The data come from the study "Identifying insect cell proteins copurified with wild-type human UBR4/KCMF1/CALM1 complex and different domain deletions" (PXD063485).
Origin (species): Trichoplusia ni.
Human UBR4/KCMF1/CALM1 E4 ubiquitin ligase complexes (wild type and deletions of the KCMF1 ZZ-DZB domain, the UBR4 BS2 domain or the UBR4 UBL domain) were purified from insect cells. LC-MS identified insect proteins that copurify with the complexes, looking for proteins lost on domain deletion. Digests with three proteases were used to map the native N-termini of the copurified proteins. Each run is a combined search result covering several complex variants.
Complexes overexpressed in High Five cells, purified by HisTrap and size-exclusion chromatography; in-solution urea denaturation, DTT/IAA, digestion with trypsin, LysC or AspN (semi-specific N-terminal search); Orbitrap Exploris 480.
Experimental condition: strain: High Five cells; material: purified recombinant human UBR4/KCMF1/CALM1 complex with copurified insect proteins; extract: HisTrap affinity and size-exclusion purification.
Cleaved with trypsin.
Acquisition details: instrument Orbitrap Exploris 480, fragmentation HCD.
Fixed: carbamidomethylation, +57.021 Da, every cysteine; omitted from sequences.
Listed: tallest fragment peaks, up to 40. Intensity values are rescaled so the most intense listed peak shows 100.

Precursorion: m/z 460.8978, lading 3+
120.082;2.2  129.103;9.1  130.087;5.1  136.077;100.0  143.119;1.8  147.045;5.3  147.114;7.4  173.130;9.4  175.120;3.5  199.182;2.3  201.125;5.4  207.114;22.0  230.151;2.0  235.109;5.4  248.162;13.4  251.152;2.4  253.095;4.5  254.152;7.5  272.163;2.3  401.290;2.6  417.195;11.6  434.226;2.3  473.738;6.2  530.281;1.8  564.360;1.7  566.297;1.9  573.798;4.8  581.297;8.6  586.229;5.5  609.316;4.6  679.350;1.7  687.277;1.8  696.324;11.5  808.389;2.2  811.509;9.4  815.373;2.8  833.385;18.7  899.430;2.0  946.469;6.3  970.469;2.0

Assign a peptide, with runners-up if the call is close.
YASLIHDFGETK
Confidence: 99%
Other possibilities: none

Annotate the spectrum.
120.082 = imm F, 129.103 = y1-18, 130.087 = y1-17, 136.077 = imm Y, 147.114 = y1, 173.130 = int(SL-28), 201.125 = int(SL), 207.114 = a2, 230.151 = y2-18, 235.109 = b2, 248.162 = y2, 251.152 = int(IH), 253.095 = int(HD), 254.152 = int(ASL-18), 272.163 = int(ASL), 417.195 = y7^2+, 434.226 = y4, 473.738 = y8^2+, 530.281 = y9^2+, 573.798 = y10^2+, 581.297 = y5, 609.316 = y11^2+, 696.324 = y6, 815.373 = y7-18, 833.385 = y7, 946.469 = y8

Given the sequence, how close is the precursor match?
The error is -0.4 ppm relative to the theoretical m/z of 460.8980.

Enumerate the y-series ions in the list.
y1, y2, y4, y5, y6, y7, y8, y9, y10 and y11.

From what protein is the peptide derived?
Eukaryotic translation initiation factor 4 gamma 3 isoform X1 (LOC113495640, A0A7E5VPR5), residues 1727 to 1738.